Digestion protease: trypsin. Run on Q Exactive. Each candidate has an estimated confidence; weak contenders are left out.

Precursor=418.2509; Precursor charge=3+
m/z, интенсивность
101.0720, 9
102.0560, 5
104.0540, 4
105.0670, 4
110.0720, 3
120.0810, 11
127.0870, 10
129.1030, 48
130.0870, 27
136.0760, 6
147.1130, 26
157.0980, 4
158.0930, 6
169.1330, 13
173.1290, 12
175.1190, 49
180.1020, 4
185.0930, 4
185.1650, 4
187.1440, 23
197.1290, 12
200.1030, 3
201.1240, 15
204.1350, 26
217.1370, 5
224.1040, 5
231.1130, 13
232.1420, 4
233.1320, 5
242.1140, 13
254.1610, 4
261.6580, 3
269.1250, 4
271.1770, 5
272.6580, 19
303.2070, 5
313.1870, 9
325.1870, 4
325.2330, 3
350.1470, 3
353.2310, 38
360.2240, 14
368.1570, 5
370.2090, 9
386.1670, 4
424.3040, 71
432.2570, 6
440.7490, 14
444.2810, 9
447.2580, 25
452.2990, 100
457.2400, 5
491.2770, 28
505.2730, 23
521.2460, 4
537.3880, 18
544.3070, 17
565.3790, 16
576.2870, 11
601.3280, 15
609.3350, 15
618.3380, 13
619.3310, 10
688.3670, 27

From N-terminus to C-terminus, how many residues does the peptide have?
Its length is 13 residues.

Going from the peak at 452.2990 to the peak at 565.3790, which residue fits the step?
Gap of 113.0800 observed, consistent with residue mass 113.0841 for leucine or isoleucine (L/I).

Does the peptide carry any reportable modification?
No modifications to list.

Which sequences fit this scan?
RPVVISGPSGVGK (secure)

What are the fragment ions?
129.1030 (y1-H2O); 130.0870 (y1-NH3); 147.1130 (y1); 204.1350 (y2); 224.1040 (int SGP-H2O); 242.1140 (int SGP); 254.1610 (b2); 272.6580 (y6++); 303.2070 (y3); 325.2330 (a3); 353.2310 (b3); 360.2240 (y4); 424.3040 (a4); 447.2580 (y5); 452.2990 (b4); 537.3880 (a5); 544.3070 (y6); 565.3790 (b5); 601.3280 (y7); 688.3670 (y8)

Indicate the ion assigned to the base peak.
What appears at m/z 452.2990 is b4, namely the first 4 residues (RPVV), charge 1+.

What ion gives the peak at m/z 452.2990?
Peak m/z 452.2990 -> b4: the first 4 residues (RPVV), charge 1+.

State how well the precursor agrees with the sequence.
The mass error is +0.8 ppm, as the calculated m/z is 418.2506.

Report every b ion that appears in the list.
b2, b3, b4 and b5.